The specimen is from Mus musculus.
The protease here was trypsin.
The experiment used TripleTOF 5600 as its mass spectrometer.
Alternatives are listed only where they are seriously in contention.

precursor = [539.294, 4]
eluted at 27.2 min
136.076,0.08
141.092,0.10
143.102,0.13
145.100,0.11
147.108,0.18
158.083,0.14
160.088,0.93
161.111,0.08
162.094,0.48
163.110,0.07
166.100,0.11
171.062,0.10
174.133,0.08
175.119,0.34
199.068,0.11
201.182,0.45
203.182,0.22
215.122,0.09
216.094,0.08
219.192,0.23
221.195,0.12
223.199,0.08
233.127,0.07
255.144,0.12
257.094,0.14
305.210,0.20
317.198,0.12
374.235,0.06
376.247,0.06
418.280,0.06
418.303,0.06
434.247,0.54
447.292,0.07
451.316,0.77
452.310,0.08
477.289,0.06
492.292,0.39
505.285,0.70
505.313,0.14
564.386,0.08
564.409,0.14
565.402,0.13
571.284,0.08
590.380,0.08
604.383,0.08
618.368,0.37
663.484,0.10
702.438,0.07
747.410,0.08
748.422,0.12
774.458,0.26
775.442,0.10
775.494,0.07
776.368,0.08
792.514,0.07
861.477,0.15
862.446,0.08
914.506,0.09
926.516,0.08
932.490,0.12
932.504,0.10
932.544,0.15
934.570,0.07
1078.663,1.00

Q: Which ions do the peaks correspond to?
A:
y(1): 451.316
y(2): 564.409
y(4): 792.514
y(5)^2: 447.292
b(1): 434.247
b(2): 505.285
b(3): 618.368
b(4): 747.410
b(5): 861.477
b(6): 932.504
y(4)-17: 775.494
b(6)-18: 914.506
a(2): 477.289
a(3): 590.380
intact tag: 305.210

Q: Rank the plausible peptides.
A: (+304.21)-EALENANTNTEVLK(+304.21), 0.90

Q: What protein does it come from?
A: Charged multivesicular body protein 4b (Chmp4b, Q9D8B3), residues 94 to 107.

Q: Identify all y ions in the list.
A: y1, y2, y4 and y5.

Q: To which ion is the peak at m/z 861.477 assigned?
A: The ion at m/z 861.477 is b(5), corresponding to the first 5 residues (EALEN), charge 1+.

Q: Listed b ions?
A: b1, b2, b3, b4, b5 and b6.